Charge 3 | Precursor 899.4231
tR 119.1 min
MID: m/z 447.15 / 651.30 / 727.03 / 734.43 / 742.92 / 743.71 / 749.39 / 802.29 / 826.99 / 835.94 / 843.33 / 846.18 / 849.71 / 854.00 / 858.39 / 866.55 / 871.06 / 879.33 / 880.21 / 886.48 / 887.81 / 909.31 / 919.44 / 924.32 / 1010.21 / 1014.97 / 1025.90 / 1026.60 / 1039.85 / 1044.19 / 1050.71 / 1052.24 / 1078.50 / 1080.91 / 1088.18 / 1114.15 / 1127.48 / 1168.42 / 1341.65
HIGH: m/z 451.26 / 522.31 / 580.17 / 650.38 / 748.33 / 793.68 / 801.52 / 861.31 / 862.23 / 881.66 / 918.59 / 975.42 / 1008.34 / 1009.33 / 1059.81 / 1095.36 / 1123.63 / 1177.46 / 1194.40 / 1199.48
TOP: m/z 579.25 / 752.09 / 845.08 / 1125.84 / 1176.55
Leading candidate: [+42.0106]-ADAFGDELFSVFEDDSTSAAGAK[+304.2071]
Confidence: secure, 99%
Next best: n/a
Modified residues: acetylation on the N-terminus and a TMTpro tag on K23 | Elemental formula: C112[13C]7H175N25[15N]2O44 | Theoretical neutral mass: 2695.2462 Da | Precursor error: +0.5 ppm | Bonds covered: 13 of 22
Peak labels: y12 2+ 752.09, y14 2+ 845.08, y19 2+ 1125.84, y3 579.25, b9 1008.34, y15 2+ 918.59, y1 451.26, b8 861.31, y20 2+ 1199.48, y4 650.38, b9 M+1 1009.33, y13 2+ 801.52, y16 2+ 975.42, b10 1095.36, b7 748.33, b22 2+ 1123.63, y2 522.31, y3 M+1 580.17, b11 1194.40, b8-H2O 843.33, b19-H2O 2+ 1014.97, y14-H2O 2+ 835.94, y17 2+ 1039.85, b21 2+ or y18-H2O 2+ 1088.18, b4 447.15, y12-H2O 2+ 742.92, y4 M+1 651.30, b12 1341.65, b7 M+1 749.39

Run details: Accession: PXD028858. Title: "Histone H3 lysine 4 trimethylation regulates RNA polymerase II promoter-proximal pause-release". The sample was prepared from Mus musculus. Sample conditions: strain: E14 embryonic stem cells, DPY30-mAID; material: cells; extract: immunoprecipitate; mixed conditions: vehicle (DMSO) 0 h and auxin 8 h; anti-RNA polymerase II and IgG control pull-downs. The protease here was trypsin. Instrument: Orbitrap Fusion Lumos (fragmentation by CID). MS2 resolution: low (0.5 m/z tolerance).